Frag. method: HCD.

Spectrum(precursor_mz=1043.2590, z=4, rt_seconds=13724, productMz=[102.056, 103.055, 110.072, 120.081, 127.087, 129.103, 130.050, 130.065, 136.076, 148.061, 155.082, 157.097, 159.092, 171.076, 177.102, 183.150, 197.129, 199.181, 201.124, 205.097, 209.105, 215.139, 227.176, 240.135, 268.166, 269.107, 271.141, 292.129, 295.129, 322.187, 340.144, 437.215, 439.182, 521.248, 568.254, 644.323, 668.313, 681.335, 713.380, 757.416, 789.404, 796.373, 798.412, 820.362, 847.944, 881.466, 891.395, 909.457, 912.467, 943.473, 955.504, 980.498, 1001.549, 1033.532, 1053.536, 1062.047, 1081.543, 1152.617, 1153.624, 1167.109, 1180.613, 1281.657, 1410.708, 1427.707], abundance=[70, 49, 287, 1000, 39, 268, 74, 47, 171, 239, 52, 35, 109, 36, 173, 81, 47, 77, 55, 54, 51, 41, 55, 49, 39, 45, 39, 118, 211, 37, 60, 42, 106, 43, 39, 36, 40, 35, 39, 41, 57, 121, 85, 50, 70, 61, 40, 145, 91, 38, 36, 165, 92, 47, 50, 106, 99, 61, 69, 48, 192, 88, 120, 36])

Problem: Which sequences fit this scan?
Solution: SYNRFQIATVTEKGVEIEGPLSTETNWDIAHMISGFE - confident, 99%

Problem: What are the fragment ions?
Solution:
y(1) 148.061
y(2) 295.129
y(4) 439.182
y(7) 820.362
y(8) 891.395
b(4) 521.248
b(5) 668.313
b(6) 796.373
b(7) 909.457
b(8) 980.498
b(9) 1081.543
b(10) 1180.613
b(11) 1281.657
b(12) 1410.708
b(14)++ 798.412
b(15)++ 847.944
b(16)++ 912.467
b(18)++ 1033.532
b(19)++ 1062.047
b(21)++ 1167.109
y(1)-H2O 130.050
b(14)-H2O++ 789.404
b(19)-NH3++ 1053.536
a(7) 881.466
a(10) 1152.617
internal GP-CO 127.087
internal GV-CO 129.103
internal GP 155.082
internal GV 157.097
internal GF-CO 177.102
internal TV 201.124
internal GF 205.097
internal AH 209.105
internal GPL 268.166
internal HM 269.107
internal SGF 292.129
internal IAH 322.187
internal AHM 340.144
internal DIAH 437.215
Imm-E 102.056
Imm-H 110.072
Imm-F 120.081
Imm-Y 136.076
Imm-W 159.092
a(10) iso1 1153.624

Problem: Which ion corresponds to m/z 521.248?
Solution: For m/z 521.248, the assignment is b(4): the first 4 residues (SYNR), charge 1+.

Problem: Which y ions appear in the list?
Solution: y1, y2, y4, y7 and y8.

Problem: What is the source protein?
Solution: Proteasome subunit beta type-4 (PSMB4, P28070), residues 228 to 264.